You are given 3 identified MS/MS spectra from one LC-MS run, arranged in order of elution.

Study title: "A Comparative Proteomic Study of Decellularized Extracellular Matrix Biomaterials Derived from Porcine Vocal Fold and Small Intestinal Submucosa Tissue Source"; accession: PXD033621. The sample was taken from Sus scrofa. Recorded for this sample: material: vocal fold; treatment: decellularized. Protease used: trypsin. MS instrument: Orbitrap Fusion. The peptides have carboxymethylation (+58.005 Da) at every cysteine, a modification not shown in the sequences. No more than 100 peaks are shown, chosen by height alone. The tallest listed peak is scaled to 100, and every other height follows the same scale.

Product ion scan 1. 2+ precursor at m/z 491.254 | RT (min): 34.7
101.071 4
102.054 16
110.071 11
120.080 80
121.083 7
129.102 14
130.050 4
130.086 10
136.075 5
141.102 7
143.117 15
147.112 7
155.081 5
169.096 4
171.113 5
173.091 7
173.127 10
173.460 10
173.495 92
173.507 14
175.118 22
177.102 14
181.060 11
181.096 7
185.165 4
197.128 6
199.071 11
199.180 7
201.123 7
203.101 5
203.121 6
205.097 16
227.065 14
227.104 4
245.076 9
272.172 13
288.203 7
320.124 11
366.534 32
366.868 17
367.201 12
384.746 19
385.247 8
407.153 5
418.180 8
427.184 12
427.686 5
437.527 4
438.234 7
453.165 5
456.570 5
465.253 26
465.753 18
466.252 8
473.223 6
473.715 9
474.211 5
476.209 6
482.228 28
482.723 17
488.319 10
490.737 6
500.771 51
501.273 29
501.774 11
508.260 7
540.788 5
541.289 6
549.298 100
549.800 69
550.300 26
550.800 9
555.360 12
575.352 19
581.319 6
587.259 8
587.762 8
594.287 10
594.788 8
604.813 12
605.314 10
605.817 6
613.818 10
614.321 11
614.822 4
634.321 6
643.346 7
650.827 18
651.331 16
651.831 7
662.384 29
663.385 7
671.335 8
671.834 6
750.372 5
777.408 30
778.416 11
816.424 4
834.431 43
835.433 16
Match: FGDSSTVLR, near certain
Observed mass: 980.493 Da
Explained peaks:
ion	m/z
imm F	120.080
y8	834.431
y7	777.408
y6	662.384
y1	175.118
y5	575.352
b2	205.097
y8 M+1	835.433
a2	177.102
b3	320.124
y7 M+1	778.416
y4	488.319
y6 M+1	663.385
imm F M+1	121.083
y2	288.203
b4	407.153
y8-H2O	816.424

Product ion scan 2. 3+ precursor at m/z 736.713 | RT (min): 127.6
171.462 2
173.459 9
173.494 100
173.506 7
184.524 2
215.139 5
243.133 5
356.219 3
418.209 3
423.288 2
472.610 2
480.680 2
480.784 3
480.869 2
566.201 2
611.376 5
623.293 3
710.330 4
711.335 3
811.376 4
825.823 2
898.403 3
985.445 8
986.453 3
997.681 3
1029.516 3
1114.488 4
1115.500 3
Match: ELLIAALQELESSTSSSTSNK, very likely
Observed mass: 2207.117 Da
Explained peaks:
ion	m/z
y10	985.445
b2	243.133
b6	611.376
a2	215.139
y7	710.330
y11	1114.488
y8	811.376
b3	356.219
y10 M+1	986.453
y6	623.293
y9	898.403
y11 M+1	1115.500
y7 M+1	711.335

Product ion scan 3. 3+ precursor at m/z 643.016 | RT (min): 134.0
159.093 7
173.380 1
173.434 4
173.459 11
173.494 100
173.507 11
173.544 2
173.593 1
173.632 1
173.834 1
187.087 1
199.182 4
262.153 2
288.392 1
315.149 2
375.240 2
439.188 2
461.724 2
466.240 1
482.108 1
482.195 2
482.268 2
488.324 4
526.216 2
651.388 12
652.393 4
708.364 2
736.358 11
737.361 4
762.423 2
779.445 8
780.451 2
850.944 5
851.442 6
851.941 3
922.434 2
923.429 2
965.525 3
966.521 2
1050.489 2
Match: LLPPEDSPLWQYLLSR, very likely
Observed mass: 1926.026 Da
Explained peaks:
ion	m/z
y5	651.388
y6	779.445
imm W	159.093
y14(2+) M+1	851.442
y14(2+)	850.944
y4	488.324
a2	199.182
y5 M+1	652.393
y14(2+) M+2	851.941
y7	965.525
y2	262.153
y6 M+1	780.451
y7 M+1	966.521
y3	375.240
int. PPEDS	526.216
y6-NH3	762.423
int. PPED	439.188